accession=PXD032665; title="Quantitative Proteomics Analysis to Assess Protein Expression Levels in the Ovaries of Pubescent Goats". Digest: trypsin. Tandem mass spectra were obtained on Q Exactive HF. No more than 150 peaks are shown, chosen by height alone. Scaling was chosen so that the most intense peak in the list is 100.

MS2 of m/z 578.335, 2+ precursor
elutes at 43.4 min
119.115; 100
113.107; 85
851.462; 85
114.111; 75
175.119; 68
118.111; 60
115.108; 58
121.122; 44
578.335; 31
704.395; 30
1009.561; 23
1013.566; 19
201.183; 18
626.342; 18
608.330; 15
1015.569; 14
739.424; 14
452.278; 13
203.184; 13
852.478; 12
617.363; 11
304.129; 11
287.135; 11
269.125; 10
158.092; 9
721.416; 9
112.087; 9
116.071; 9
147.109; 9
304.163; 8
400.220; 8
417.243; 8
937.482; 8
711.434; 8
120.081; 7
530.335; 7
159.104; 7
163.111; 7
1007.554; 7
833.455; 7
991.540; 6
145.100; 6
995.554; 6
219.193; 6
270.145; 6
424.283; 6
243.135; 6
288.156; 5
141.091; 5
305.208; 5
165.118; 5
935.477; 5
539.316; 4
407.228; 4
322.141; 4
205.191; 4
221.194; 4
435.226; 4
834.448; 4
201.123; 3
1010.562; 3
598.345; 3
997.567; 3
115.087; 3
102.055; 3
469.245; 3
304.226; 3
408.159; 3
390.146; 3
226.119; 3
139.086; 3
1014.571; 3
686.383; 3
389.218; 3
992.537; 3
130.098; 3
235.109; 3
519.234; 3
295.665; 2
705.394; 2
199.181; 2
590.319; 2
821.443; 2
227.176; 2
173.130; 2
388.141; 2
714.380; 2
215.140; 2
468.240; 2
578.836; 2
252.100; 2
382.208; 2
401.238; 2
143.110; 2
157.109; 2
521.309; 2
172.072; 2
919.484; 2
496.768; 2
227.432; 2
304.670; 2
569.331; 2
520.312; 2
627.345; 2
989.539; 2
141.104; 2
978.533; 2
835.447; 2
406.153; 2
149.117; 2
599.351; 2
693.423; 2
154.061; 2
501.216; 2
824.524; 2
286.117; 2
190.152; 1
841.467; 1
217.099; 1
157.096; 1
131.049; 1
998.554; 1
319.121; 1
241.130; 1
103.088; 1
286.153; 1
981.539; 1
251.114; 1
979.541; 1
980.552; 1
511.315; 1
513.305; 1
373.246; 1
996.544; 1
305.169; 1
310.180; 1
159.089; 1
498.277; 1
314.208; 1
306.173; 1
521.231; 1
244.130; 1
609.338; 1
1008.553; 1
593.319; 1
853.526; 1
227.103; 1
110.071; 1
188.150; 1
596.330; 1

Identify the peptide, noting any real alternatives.
1. (+304.21)-FSSLIER [99%]

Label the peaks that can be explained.
102.055 [immonium E] | 112.087 [immonium R-NH3] | 113.107 [tag reporter] | 114.111 [tag reporter] | 115.108 [tag reporter] | 118.111 [tag reporter] | 119.115 [tag reporter] | 121.122 [tag reporter] | 157.109 [y1-H2O] | 158.092 [y1-NH3] | 175.119 [y1] | 270.145 [SSL-H2O internal] | 286.153 [y2-H2O] | 287.135 [y2-NH3] | 288.156 [SSL internal] | 304.163 [y2] | 305.169 [y2 M+1] | 314.208 [SLI internal] | 400.220 [y3-NH3] | 401.238 [SSLI internal] | 417.243 [y3] | 424.283 [a1] | 452.278 [b1] | 511.315 [a2] | 513.305 [y4-NH3] | 521.309 [b2-H2O] | 530.335 [y4] | 539.316 [b2] | 569.331 [prec-H2O++] | 578.335 [prec++] | 578.836 [prec++ M+1] | 598.345 [a3] | 599.351 [a3 M+1] | 608.330 [b3-H2O] | 609.338 [b3-H2O M+1] | 617.363 [y5] | 626.342 [b3] | 627.345 [b3 M+1] | 686.383 [y6-H2O] | 704.395 [y6] | 705.394 [y6 M+1] | 711.434 [a4] | 721.416 [b4-H2O] | 739.424 [b4] | 981.539 [b6]

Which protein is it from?
Protein disulfide-isomerase A5 (PDIA5, A0A452GBB5), residues 74 to 80 (other genes whose proteins hold it: 1).

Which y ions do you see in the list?
y1, y2, y3, y4, y5 and y6.